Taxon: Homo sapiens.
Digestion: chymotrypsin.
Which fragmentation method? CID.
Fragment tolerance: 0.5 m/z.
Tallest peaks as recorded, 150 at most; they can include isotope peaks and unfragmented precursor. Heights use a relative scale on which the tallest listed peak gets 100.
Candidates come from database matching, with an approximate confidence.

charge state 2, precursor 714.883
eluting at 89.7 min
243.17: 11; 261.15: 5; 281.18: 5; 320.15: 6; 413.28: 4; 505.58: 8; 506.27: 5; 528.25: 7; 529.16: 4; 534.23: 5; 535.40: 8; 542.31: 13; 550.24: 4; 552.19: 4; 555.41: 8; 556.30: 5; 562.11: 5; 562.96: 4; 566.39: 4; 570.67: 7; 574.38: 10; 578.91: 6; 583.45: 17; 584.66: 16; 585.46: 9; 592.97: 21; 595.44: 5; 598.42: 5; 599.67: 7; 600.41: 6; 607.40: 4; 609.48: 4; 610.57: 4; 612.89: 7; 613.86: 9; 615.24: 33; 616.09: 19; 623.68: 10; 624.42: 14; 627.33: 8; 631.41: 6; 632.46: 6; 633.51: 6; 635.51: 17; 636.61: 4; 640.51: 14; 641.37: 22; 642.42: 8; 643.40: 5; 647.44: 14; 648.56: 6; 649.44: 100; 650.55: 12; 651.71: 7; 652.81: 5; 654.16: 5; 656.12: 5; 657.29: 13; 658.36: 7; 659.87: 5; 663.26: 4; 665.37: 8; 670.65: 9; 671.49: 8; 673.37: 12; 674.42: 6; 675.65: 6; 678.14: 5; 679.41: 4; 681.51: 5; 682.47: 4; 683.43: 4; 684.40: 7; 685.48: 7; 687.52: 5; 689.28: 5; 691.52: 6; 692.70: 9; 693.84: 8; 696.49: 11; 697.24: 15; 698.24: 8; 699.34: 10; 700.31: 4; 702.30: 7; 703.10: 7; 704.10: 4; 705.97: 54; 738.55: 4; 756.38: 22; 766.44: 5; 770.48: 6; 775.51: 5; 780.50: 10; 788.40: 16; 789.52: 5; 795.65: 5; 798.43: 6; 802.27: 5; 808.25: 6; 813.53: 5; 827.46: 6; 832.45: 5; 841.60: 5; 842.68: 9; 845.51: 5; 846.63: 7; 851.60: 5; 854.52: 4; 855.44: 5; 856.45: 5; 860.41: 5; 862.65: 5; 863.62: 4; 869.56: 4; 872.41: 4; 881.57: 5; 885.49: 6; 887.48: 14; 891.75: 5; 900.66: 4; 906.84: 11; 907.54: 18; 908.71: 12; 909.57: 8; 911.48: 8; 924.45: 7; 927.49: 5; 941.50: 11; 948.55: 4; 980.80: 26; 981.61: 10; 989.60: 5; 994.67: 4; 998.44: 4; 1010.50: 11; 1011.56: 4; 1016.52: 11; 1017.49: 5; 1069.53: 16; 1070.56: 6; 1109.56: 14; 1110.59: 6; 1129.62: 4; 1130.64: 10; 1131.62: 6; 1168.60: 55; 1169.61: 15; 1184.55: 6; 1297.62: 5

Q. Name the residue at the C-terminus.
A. Residue: leucine or isoleucine (L/I).

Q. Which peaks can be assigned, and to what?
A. [(261.15, "y(2) +EL"), (673.37, "y(6)"), (788.40, "y(7) +D"), (887.48, "y(8) +V"), (1016.52, "y(9) +E"), (1129.62, "y(10) +I"), (413.28, "b(4)"), (542.31, "b(5) +E"), (641.37, "b(6) +V"), (756.38, "b(7) +D"), (941.50, "b(9) +GK"), (1069.53, "b(10) +Q"), (535.40, "b(10)++"), (1168.60, "b(11) +V"), (243.17, "y(2)-H2O"), (924.45, "b(9)-NH3"), (649.44, "b(12)++ or y(12)-H2O++"), (705.97, "precursor-H2O++"), (642.42, "b(6) M+1"), (674.42, "y(6) M+1"), (789.52, "y(7) M+1"), (1017.49, "y(9) M+1"), (1070.56, "b(10) M+1"), (1169.61, "b(11) M+1")]

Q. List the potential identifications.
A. IADIEVDGKQVEL
Reliability: near certain

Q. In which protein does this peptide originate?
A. Rho-related GTP-binding protein RhoC (RHOC, P08134), residues 43 to 55.

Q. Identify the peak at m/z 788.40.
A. That peak, m/z 788.40, is y(7): the last 7 residues (DGKQVEL), charge 1+.

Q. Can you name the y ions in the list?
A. y2, y6, y7, y8, y9 and y10.

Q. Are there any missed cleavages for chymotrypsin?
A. No site was missed.